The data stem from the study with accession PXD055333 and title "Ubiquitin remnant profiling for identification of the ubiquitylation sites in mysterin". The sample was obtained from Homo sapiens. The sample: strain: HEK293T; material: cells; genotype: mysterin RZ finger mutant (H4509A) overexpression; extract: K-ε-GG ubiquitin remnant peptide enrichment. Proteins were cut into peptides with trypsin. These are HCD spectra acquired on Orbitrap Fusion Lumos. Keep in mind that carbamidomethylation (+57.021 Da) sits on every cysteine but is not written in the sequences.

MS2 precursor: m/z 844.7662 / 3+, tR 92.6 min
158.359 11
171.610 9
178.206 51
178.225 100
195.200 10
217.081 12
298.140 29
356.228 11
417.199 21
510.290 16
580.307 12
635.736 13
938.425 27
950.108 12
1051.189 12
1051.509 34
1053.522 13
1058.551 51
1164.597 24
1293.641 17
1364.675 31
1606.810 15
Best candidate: DTVTPGELLK(gg)AEIIDQDLYER
Confidence: 90%
Runners-up: nothing close
PTMs: a diglycine remnant of ubiquitin on K10
Cleavages seen: 9 of 20
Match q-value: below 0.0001
Protein match: Epiplakin (EPPK1, P58107)
Location: 565-585
Observed mass: 2531.277 Da
Order taken from the database: D1-T2, V3-T4, P5-L9, D15-D17, L18-R21
Peak assignments:
158.359 11 unassigned
171.610 9 unassigned
178.206 51 unassigned
178.225 100 unassigned
195.200 10 unassigned
217.081 12 b2
298.140 29 b3-H2O
356.228 11 internal-LK(gg)
417.199 21 b4
510.290 16 internal-PGELL
580.307 12 y4
635.736 13 unassigned
938.425 27 y7
950.108 12 unassigned
1051.189 12 unassigned
1051.509 34 y8
1053.522 13 unassigned
1058.551 51 y17(2+)
1164.597 24 y9
1293.641 17 y10
1364.675 31 y11
1606.810 15 y12